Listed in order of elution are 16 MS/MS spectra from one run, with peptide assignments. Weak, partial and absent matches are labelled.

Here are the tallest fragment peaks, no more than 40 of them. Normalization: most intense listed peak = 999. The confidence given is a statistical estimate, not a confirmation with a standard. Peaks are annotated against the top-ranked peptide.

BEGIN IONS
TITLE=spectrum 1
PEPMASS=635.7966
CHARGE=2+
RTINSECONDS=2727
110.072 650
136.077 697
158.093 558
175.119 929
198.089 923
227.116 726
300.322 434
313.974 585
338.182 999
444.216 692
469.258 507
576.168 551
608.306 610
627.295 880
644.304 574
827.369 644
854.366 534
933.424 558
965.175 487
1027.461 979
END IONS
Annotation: 175.119: y1 +R, 338.182: y2 +Y, 627.295: y4 +SW(+15.99), 827.369: y6 +AE, 1027.461: y8 +AE, 444.216: b4, 644.304: b6 +AE, 933.424: b8 +SW(+15.99), 158.093: y1-17, 227.116: b2-17, 136.077: imm. Y
What it could be:
  SRAEAESW(+15.99)YR	likely
Neutral mass: 1269.579 Da

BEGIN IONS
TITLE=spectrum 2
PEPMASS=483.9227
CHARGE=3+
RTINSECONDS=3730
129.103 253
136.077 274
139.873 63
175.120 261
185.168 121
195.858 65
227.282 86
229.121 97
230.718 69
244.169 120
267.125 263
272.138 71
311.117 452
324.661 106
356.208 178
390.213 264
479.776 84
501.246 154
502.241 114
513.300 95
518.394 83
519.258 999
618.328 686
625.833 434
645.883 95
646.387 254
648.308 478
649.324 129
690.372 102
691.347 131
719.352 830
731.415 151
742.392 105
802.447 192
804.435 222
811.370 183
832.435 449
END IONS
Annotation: 175.120: y1 +R, 390.213: y3 +TN, 519.258: y4 +E, 618.328: y5 +V, 731.415: y6 +L, 802.447: y7 +A, 356.208: b3 +RAQ, 648.308: b5 +YE, 324.661: b5^2, 719.352: b6 +A, 832.435: b7 +L, 272.138: y2-17, 501.246: y4-18, 502.241: b4-17, 229.121: internal VE, 136.077: imm. Y
What it could be:
  RAQYEALVETNR	near certain
Chemical formula: C61H100N20O21
Intensity explained: 61%
Neutral mass: 1448.746 Da
Residues the ladder does not order: R1-Q3, Y4-E5, T10-N11

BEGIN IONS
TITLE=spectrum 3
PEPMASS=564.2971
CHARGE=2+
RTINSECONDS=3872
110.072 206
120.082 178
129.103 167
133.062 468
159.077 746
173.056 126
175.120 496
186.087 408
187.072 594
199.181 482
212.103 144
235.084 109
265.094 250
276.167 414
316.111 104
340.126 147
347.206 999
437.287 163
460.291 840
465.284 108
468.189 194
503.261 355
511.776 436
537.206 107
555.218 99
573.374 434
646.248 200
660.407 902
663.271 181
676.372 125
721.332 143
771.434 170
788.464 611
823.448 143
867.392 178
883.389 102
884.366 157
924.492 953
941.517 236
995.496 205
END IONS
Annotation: 175.120: y1 +R, 276.167: y2 +T, 347.206: y3 +A, 460.291: y4 +L, 573.374: y5 +L, 660.407: y6 +S, 788.464: y7 +Q, 941.517: y8 +H(+15.99), 187.072: b2 +DA, 340.126: b3 +H(+15.99), 468.189: b4 +Q, 555.218: b5 +S, 771.434: y7-17, 924.492: y8-17, 537.206: b5-18, 159.077: a2, 110.072: imm. H
What it could be:
  DAH(+15.99)QSLLATR	very likely
Chemical formula: C46H78N16O17
Intensity explained: 62%
From protein: Pyruvate carboxylase, mitochondrial (PC, P11498)
Location: 572-581
Organism: Homo sapiens
Neutral mass: 1126.580 Da
Residues the ladder does not order: D1-A2

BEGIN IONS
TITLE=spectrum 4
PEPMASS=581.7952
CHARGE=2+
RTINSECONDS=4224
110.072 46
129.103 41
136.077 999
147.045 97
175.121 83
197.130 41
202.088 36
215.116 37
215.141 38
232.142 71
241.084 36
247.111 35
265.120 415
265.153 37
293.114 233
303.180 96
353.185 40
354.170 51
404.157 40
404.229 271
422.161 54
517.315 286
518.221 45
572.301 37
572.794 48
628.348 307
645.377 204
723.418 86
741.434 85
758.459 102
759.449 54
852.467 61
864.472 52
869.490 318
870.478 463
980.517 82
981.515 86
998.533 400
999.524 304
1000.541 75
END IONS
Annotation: none made
What it could be: none found
Neutral mass: 1161.576 Da

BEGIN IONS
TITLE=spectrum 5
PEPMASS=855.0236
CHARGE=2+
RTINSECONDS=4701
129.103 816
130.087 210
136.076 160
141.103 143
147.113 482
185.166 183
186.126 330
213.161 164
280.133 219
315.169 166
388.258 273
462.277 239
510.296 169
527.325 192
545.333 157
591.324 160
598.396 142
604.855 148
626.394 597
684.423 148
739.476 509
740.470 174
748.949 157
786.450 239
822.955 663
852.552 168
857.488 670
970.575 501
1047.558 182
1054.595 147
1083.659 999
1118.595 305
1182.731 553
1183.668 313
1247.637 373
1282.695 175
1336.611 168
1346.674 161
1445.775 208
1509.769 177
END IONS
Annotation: 147.113: y1 +K, 388.258: y4 +AAV, 786.450: y8, 857.488: y9 +A, 970.575: y10 +I, 1083.659: y11 +L, 1182.731: y12 +V, 684.423: y13^2 +K(+57.02), 748.949: y14^2 +E, 213.161: b2 +VI, 527.325: b4 +EK(+57.02), 626.394: b5 +V, 739.476: b6 +L, 852.552: b7 +I, 604.855: b11^2, 129.103: y1-18, 130.087: y1-17, 510.296: b4-17, 185.166: a2, 598.396: a5, 315.169: internal EK(+57.02)
What it could be:
  VIEK(+57.02)VLIANNGIAAVK	likely
  VIE(+57.02)KVLIANNGIAAVK	long shot
These differ only in where the modification sits.
Neutral mass: 1708.033 Da

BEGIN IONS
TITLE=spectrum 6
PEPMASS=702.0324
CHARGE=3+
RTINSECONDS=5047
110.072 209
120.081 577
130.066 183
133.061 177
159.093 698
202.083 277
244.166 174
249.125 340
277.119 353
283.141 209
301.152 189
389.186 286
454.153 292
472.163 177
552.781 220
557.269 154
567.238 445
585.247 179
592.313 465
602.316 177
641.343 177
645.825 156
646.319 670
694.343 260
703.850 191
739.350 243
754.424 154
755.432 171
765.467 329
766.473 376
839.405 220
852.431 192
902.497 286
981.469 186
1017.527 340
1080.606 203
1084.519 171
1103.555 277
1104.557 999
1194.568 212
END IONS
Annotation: none made
What it could be: none found
Neutral mass: 2103.075 Da

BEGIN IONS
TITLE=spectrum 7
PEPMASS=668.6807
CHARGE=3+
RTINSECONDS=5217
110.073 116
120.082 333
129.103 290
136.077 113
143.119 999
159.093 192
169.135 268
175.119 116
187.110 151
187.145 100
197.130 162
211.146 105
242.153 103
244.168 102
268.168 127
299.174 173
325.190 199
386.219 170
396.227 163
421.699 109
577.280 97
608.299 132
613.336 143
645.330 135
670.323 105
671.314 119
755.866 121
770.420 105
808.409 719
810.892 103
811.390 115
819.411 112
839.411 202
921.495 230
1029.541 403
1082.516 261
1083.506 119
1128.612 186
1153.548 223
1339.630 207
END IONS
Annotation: 244.168: y2 +PK, 645.330: y6, 839.411: y8 +GH, 1082.516: y10 +GW, 1153.548: y11 +A, 577.280: y11^2, 1339.630: y12 +W, 670.323: y12^2, 819.411: y15^2 +QAV, 268.168: b2 +(+57.02)-IP, 129.103: y1-18, 810.892: y15-17^2, 143.119: a1, 299.174: internal VQA, 325.190: internal PVQ, 396.227: internal PVQA, 110.073: imm. H, 159.093: imm. W, 811.390: y15-17^2 iso1
What it could be:
  (+57.02)-IPVQAVWAGWGHASENPK	long shot
Neutral mass: 2003.020 Da

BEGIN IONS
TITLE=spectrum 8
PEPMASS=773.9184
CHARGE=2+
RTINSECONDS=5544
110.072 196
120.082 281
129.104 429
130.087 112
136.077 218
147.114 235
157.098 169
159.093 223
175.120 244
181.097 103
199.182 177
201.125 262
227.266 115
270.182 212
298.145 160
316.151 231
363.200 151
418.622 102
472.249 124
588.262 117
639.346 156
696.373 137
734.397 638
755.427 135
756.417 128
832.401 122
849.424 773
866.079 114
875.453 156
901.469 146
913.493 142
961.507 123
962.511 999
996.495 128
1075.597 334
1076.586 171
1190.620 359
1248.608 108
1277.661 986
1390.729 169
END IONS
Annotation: 175.120: y1 +R, 363.200: y3 +TS, 734.397: y5 +WK(+57.02), 849.424: y6 +D, 962.511: y7 +L, 1075.597: y8 +I, 1190.620: y9 +D, 1277.661: y10 +S, 1390.729: y11 +I, 157.098: b2 +GV, 270.182: b3 +I, 472.249: b5 +SD, 832.401: y6-17, 129.104: a2, 201.125: internal IS, 316.151: internal ISD, 159.093: imm. W
What it could be:
  GVISDILDWK(+57.02)TSR	likely
Neutral mass: 1545.822 Da

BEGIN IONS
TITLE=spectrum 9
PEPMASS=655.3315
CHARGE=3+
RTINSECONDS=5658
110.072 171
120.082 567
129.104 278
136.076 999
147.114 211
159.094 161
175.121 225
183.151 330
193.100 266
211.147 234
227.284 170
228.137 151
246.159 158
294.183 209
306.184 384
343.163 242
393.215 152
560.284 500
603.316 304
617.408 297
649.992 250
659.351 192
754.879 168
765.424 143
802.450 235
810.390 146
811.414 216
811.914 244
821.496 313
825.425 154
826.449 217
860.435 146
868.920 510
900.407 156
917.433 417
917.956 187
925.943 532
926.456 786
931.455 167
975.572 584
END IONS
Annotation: 175.121: y1 +R, 246.159: y2 +A, 603.316: y5 +EDL, 802.450: y7 +AK, 754.879: y13^2, 811.414: y14^2 +L, 925.943: y16^2 +ND, 228.137: b2 +LN, 343.163: b3 +D, 393.215: y7-17^2, 917.433: y16-17^2, 811.914: y14^2 iso1
What it could be:
  LNDLEDALQQAKEDLAR with a sodium ion in place of a proton (+21.982 Da); the site is not settled	very likely
From protein: Keratin, type II cytoskeletal 1 (KRT1, P04264)
Location: 444-460
Organism: Homo sapiens
Neutral mass: 1962.973 Da

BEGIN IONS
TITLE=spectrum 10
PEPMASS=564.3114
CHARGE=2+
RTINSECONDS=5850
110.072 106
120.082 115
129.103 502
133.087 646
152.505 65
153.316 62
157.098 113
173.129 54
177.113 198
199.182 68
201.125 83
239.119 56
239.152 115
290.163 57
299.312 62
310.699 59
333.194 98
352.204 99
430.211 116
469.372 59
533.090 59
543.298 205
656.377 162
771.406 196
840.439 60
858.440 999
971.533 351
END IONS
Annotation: 333.194: y2 +WK, 430.211: y3 +D(-18.01), 543.298: y4 +L, 656.377: y5 +I, 771.406: y6 +D, 858.440: y7 +S, 971.533: y8 +I, 157.098: b2 +GV, 840.439: y7-18, 129.103: a2, 173.129: internal IS-28, 201.125: internal IS
What it could be:
  GVISDILD(-18.01)WK	very likely
Chemical formula: C53H82N12O15
Intensity explained: 62%
From protein: Acetyl-CoA carboxylase 1 (ACACA, Q13085)
Location: 2200-2209
Organism: Homo sapiens
Neutral mass: 1126.608 Da
Residues the ladder does not order: G1-V2, W9-K10

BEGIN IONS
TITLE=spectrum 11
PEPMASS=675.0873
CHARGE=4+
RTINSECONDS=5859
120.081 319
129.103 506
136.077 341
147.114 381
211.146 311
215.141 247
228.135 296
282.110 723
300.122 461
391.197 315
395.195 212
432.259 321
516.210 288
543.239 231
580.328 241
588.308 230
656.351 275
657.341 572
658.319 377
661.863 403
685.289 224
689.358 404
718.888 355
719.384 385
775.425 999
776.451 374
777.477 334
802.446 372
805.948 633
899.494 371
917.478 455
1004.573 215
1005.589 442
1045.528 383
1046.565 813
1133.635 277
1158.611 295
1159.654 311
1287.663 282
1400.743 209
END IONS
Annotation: 147.114: y1 +K, 899.494: y8, 1046.565: y9 +F, 1159.654: y10 +I, 580.328: y10^2, 661.863: y11^2 +Y, 718.888: y12^2 +N, 775.425: y13^2 +L, 129.103: y1-18, 685.289: b6-18, 516.210: b9-18^2, 391.197: internal LNY, 120.081: imm. F, 136.077: imm. Y, 719.384: y12^2 iso1
What it could be:
  EENKSDMNTVLNYIFSHAQ(+0.98)VTKK	likely
Neutral mass: 2696.320 Da

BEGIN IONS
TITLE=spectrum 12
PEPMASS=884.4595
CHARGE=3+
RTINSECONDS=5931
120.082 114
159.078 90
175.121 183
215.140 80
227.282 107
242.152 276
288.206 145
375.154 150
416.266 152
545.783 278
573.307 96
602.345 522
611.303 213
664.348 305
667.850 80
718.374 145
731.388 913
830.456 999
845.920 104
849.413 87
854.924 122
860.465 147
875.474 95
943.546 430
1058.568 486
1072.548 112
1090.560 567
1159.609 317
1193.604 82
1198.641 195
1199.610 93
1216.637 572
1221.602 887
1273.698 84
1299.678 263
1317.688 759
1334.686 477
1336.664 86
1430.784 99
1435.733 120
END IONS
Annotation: 175.121: y1 +R, 288.206: y2 +L, 416.266: y3 +Q, 602.345: y4 +W, 731.388: y5 +E, 830.456: y6 +V, 943.546: y7 +L, 1058.568: y8 +D, 1159.609: y9 +T, 1216.637: y10 +G, 1317.688: y11 +T, 1430.784: y12 +I, 845.920: y14^2 +EM, 242.152: b2 +LQ, 664.348: b5 +VEH(+57.02), 860.465: b7 +PV, 1090.560: b9 +TE, 545.783: b9^2, 1221.602: b10 +M, 611.303: b10^2, 1334.686: b11 +I, 667.850: b11^2, 1435.733: b12 +T, 718.374: b12^2, 854.924: b15^2 +GTD, 1198.641: y10-18, 1199.610: y10-17, 1299.678: y11-18, 1072.548: b9-18, 1193.604: a10, 159.078: internal TG, 215.140: internal IT, 375.154: internal TGTD
What it could be:
  LQVEH(+57.02)PVTEMITGTDLVEWQLR	toss-up
  LQVE(+57.02)HPVTEMITGTDLVEWQLR	long shot
These differ only in where the modification sits.
Neutral mass: 2650.357 Da

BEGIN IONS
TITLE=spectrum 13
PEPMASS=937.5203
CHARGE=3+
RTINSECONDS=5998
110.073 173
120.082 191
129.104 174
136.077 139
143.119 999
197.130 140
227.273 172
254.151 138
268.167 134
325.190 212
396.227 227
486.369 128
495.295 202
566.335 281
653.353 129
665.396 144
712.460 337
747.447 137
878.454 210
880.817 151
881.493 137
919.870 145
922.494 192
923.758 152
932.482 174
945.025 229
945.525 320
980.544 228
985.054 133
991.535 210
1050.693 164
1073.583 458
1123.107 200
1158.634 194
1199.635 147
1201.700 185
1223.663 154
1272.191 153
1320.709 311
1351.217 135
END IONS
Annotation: 486.369: y4, 712.460: y6 +PE, 1050.693: y9 +PKL, 945.025: y17^2, 980.544: y18^2 +A, 1073.583: y19^2 +W, 1123.107: y20^2 +V, 1158.634: y21^2 +A, 1272.191: y23^2 +VQ, 1320.709: y24^2 +P, 880.817: y24^3, 268.167: b2 +(+57.02)-IP, 495.295: b4 +VQ, 566.335: b5 +A, 665.396: b6 +V, 129.104: y1-18, 143.119: a1, 197.130: internal PV, 325.190: internal PVQ, 396.227: internal PVQA, 110.073: imm. H, 945.525: y17^2 iso1
What it could be:
  (+57.02)-IPVQAVWAGWGHASENPKLPELLLK	long shot
Neutral mass: 2809.539 Da

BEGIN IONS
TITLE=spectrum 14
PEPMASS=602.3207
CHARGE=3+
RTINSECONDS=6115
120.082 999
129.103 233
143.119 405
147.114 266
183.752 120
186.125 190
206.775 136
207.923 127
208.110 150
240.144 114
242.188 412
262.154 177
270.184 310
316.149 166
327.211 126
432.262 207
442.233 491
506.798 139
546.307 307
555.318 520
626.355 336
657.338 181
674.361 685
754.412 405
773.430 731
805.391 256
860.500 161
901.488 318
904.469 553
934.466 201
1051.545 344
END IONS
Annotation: 262.154: y2 +SR, 432.262: y4 +GL, 546.307: y5 +N, 674.361: y6 +Q, 773.430: y7 +V, 904.469: y8 +M, 1051.545: y9 +F, 270.184: b2 +(+57.02)-IV, 327.211: b3 +G, 442.233: b4 +D, 555.318: b5 +L, 626.355: b6 +A, 754.412: b7 +Q, 901.488: b8 +F, 657.338: y6-17, 143.119: a1, 242.188: a2, 120.082: imm. F
What it could be:
  (+57.02)-IVGDLAQFMVQNGLSR	likely
Neutral mass: 1803.940 Da

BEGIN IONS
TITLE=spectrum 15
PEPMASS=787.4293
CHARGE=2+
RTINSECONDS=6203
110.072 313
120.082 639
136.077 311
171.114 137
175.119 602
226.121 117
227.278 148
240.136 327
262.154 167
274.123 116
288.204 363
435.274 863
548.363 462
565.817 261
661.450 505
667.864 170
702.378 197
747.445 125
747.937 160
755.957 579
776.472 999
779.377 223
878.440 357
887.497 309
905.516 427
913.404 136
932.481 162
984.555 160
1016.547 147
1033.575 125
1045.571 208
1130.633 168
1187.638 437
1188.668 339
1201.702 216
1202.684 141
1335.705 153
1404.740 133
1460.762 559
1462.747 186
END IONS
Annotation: 175.119: y1 +R, 288.204: y2 +L, 435.274: y3 +F, 548.363: y4 +L, 661.450: y5 +L, 776.472: y6 +D, 905.516: y7 +E, 1033.575: y8 +Q, 1130.633: y9 +P, 565.817: y9^2, 1187.638: y10 +G, 667.864: y11^2 +F, 702.378: y12^2 +S(-18.01), 1460.762: y13 +G, 171.114: b2 +IG, 240.136: b3 +S(-18.01), 913.404: b9, 887.497: y7-18, 1016.547: y8-17, 226.121: internal PQ, 274.123: internal GS(-18.01)F, 120.082: imm. F
What it could be:
  IGS(-18.01)FGPQEDLLFLR	very likely
Chemical formula: C74H112N18O20
Intensity explained: 66%
From protein: Acetyl-CoA carboxylase 1 (ACACA, Q13085)
Location: 1688-1701
Organism: Homo sapiens
Neutral mass: 1572.844 Da
Residues the ladder does not order: none

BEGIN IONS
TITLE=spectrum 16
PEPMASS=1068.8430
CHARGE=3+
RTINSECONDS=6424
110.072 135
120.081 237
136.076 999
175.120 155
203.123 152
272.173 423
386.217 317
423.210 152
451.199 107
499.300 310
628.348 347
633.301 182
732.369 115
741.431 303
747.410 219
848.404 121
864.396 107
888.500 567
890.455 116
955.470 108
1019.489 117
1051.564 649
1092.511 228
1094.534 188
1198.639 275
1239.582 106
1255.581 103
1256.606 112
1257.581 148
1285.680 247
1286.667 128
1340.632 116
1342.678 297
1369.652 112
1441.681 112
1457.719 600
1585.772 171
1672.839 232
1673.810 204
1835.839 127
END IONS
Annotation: none made
What it could be: no reliable match
Neutral mass: 3203.507 Da

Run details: This one is from Homo sapiens. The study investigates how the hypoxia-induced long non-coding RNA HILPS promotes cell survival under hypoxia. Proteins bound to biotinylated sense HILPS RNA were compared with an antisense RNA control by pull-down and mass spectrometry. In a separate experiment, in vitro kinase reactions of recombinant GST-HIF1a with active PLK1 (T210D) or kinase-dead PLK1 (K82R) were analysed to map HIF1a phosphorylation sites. Experimental condition: material: RNA pull-down eluate; treatment: bait: biotinylated antisense HILPS RNA (control). Proteolysis: trypsin. The mass spectrometer used was Q Exactive, with HCD as the fragmentation method.